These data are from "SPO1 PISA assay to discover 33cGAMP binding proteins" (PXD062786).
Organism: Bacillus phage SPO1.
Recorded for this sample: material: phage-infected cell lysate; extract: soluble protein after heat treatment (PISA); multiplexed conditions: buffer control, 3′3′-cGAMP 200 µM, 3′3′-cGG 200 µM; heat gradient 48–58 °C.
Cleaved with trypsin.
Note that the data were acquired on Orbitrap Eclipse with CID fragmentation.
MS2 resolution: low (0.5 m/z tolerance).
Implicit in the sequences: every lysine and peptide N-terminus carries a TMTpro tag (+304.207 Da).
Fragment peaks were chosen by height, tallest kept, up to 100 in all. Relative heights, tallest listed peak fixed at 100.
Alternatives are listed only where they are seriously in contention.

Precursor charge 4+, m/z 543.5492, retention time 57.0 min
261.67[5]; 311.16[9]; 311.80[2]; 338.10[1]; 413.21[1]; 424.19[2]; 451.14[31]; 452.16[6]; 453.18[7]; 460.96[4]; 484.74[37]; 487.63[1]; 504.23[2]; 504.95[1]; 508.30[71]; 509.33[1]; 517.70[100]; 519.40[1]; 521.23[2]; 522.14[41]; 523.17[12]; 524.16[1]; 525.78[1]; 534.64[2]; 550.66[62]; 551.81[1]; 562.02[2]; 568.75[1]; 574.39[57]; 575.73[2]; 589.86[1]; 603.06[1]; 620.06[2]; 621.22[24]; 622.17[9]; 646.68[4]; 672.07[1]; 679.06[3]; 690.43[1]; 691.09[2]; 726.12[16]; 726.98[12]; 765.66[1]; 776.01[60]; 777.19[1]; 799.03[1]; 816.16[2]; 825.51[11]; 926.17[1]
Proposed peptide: HEIEGHEPM(ox)AVVAK
Confidence: 99%
Monoisotopic mass: 2170.1702 Da | Error: -1.1 ppm | Share of listed intensity explained: 77% | Bonds covered: 4 of 13 | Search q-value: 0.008 | Measured neutral mass: 2170.168 Da
Labelled peaks: 451.14 y1, 522.14 y2, 261.67 y2 2+, 621.22 y3, 311.16 y3 2+, 726.12 b10 2+, 484.74 b10 3+, 776.01 b11 2+, 517.70 b11 3+, 825.51 b12 2+, 550.66 b12 3+, 574.39 b13 3+, 816.16 b12-H2O 2+, 452.16 y1 isotope, 523.17 y2 isotope, 622.17 y3 isotope